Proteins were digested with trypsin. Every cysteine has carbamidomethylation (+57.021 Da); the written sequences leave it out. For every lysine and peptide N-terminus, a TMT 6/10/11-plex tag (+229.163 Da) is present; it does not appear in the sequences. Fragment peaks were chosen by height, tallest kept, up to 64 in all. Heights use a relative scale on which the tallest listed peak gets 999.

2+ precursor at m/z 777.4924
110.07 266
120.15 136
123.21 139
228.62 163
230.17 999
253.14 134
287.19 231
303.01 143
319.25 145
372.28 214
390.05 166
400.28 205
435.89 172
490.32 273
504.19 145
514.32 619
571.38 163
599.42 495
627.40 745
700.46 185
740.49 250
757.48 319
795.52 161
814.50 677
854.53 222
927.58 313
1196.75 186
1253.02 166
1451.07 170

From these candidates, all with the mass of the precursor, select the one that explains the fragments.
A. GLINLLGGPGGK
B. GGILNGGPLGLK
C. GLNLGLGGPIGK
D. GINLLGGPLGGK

D (GINLLGGPLGGK).

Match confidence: very high, 99%
What each peak is: 230.17 [tag ion], 287.19 [b(1)], 372.28 [a(2)], 400.28 [b(2)], 490.32 [y(3)], 514.32 [b(3)], 627.40 [b(4)], 700.46 [y(5)], 740.49 [b(5)], 757.48 [y(6)], 814.50 [y(7)], 854.53 [b(7)], 927.58 [y(8)]